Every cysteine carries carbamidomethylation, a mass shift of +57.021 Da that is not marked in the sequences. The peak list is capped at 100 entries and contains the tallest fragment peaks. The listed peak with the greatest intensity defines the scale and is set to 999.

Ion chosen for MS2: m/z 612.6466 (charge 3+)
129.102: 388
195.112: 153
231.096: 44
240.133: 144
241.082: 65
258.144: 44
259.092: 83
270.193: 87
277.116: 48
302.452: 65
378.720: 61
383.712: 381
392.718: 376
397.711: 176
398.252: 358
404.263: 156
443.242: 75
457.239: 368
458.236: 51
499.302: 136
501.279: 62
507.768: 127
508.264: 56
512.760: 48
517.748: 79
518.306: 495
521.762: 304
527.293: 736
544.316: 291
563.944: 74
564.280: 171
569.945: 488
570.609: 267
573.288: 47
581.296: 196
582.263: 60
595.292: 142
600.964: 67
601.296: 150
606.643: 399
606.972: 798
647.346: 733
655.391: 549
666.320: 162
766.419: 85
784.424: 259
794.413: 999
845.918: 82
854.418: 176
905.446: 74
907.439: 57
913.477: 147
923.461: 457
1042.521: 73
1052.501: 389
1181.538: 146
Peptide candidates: unknown
Precursor neutral mass: 1834.918 Da

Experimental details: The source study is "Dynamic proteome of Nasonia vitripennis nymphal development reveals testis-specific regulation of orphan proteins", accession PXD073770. Taxonomy: Nasonia vitripennis. Cleavage enzyme: trypsin. Run on Q Exactive HF.